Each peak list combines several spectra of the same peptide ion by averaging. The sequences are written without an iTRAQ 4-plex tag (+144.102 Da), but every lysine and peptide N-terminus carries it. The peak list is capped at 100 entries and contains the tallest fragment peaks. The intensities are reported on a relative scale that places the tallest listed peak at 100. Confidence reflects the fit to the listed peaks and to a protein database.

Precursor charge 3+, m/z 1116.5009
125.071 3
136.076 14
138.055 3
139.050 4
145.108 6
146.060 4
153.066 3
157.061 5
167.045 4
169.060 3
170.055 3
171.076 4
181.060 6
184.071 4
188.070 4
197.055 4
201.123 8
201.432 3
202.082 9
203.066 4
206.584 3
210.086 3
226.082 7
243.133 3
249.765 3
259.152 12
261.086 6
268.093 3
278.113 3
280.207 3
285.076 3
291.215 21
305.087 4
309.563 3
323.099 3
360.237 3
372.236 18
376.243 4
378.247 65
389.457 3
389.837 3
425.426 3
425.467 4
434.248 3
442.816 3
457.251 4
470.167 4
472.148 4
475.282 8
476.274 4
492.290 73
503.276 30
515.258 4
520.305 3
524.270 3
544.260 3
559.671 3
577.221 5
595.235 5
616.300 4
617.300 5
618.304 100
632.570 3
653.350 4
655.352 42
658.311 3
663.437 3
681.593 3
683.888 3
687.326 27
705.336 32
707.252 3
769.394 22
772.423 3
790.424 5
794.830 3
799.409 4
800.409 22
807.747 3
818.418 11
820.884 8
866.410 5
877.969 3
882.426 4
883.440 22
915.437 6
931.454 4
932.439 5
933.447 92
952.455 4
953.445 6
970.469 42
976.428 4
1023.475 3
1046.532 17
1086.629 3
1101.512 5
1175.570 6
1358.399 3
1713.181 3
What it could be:
  NLMDSLDLESTNYGSNSSSSMSNNYNSK 99%
Modifications: only the fixed ones
Interpreted peaks: 291.22 (y1), 378.25 (y2), 492.29 (y3), 655.35 (y4), 769.39 (y5), 883.44 (y6), 970.47 (y7), 1101.51 (y8), 259.15 (b1), 372.24 (b2), 503.28 (b3), 618.30 (b4), 705.34 (b5), 818.42 (b6), 933.45 (b7), 1046.53 (b8), 1175.57 (b9), 360.24 (y2-18), 866.41 (y6-17), 952.46 (y7-18), 953.45 (y7-17), 687.33 (b5-18), 800.41 (b6-18), 915.44 (b7-18), 475.28 (a3), 790.42 (a6), 184.07 (internal-SN-18), 201.12 (internal-SL), 202.08 (internal-SN), 203.07 (internal-DS), 243.13 (internal-LE), 278.11 (internal-NY), 136.08 (immonium Y), 145.11 (cleaved tag)

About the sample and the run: The sample analysed here came from Plasmodium falciparum. Tandem mass spectra were obtained by HCD.